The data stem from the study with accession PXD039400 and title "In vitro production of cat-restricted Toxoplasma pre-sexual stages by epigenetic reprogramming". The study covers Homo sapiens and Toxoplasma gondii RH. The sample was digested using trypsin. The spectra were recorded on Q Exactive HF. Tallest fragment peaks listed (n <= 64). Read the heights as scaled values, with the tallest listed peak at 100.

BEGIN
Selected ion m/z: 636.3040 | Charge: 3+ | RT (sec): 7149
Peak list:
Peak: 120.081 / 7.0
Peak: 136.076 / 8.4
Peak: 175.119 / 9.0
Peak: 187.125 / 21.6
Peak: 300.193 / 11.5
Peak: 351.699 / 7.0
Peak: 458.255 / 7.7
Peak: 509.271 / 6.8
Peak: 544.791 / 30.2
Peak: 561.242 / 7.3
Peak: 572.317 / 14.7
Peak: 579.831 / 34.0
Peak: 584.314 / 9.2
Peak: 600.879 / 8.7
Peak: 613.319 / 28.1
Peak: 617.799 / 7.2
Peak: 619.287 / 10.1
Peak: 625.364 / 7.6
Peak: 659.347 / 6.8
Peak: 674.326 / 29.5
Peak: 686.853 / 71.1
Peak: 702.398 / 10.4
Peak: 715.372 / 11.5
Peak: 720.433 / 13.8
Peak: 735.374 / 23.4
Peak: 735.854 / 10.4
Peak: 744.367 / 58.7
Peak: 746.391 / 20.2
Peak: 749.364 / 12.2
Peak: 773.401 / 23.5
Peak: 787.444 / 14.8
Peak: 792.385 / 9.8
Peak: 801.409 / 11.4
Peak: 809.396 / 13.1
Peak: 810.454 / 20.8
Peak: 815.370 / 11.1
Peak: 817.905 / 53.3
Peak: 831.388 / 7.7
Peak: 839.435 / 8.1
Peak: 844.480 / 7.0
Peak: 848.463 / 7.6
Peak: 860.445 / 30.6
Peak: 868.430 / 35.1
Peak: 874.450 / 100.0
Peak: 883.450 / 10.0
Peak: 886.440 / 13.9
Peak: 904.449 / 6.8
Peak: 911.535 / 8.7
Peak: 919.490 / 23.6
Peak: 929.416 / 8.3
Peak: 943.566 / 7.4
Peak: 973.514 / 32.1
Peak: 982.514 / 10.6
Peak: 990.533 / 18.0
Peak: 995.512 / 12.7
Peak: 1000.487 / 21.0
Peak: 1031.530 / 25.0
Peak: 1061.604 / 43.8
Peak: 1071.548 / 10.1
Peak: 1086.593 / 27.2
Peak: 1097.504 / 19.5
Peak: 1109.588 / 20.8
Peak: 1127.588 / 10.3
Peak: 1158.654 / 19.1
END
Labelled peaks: F immonium = 120.081, y1+ = 175.119, y5++ = 351.699, y8++ = 509.271, y9++ = 544.791, y10++ = 613.319, y11++ = 686.853, y5+ = 702.398, y12-NH3++ = 735.854, y12++ = 744.367, y13-NH3++ = 809.396, y13++ = 817.905, y14++ = 868.430, y7-H2O+ = 886.440, y7+ = 904.449, y9-NH3+ = 1071.548
Best match: GNTFDFHALSDEELRR (prob. 90%)
Formula: C82H123N25O28 | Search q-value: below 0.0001 | Neutral mass: 1905.890 Da | Stretches of unproven order: G1-N2, S10-D11, E12-R15